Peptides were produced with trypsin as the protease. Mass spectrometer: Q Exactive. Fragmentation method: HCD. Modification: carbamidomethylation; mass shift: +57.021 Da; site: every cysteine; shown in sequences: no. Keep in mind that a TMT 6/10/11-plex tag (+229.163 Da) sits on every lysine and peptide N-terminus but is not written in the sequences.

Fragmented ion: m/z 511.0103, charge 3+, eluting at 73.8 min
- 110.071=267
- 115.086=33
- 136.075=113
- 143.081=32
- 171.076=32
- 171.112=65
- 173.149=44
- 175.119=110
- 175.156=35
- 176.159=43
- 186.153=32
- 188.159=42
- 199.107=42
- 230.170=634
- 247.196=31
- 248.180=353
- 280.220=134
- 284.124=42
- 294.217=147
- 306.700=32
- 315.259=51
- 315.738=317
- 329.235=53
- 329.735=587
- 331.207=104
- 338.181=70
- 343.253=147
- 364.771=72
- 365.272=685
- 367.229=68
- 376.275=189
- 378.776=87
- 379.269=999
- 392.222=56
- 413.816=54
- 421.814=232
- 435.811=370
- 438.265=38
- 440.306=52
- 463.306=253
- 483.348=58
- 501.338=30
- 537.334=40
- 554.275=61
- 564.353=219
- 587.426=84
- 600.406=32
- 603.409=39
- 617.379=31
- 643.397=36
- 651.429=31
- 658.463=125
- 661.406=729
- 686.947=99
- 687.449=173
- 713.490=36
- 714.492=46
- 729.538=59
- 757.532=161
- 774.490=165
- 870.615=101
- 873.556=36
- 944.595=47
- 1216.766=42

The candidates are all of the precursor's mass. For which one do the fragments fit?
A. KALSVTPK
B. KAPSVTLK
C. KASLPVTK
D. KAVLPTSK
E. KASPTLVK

D, i.e. KAVLPTSK. Matched ions (b and y): 7 for A, 7 for B, 7 for C, 16 for D and 7 for E.

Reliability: 0.99
Matched peaks:
b3++: 379.27
y4: 661.41
intact tag: 230.17
b2++: 329.74
b4++: 435.81
y2: 463.31
y3: 564.35
y1: 376.28
y5: 774.49
b3: 757.53
b1++: 294.22
b2: 658.46
y4++: 331.21
b4: 870.62
b1: 587.43
int. AV: 171.11
a3: 729.54
y7: 944.60
int. PT: 199.11
y6: 873.56
y4-H2O: 643.40